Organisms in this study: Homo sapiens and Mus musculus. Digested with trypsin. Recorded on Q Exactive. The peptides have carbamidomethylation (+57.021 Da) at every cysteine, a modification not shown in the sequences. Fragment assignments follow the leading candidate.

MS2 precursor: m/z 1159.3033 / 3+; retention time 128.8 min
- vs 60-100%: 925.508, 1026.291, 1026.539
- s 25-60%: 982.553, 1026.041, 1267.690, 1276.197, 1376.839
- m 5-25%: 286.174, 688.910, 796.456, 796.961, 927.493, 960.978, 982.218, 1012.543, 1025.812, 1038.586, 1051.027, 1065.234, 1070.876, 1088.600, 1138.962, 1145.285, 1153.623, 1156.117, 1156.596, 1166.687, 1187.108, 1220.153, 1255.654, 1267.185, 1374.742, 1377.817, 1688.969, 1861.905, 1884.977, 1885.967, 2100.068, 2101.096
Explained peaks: b3 at 286.174 | y13(2+) at 688.910 | y16(2+) at 796.456 | y16(2+) iso1 at 796.961 | y9 at 925.508 | y10 at 1038.586 | precursor-NH3(3+) at 1153.623 | y11 at 1166.687 | b25-H2O(2+) at 1267.185 | b25-NH3(2+) at 1267.690 | b25(2+) at 1276.197 | y13 at 1376.839 | b18 at 1884.977 | b18 iso1 at 1885.967 | b21 at 2100.068
Candidates, best first:
1) TIAMDGTEGLVRGQKVLDSGAPIKIPVGPETLGR, 0.60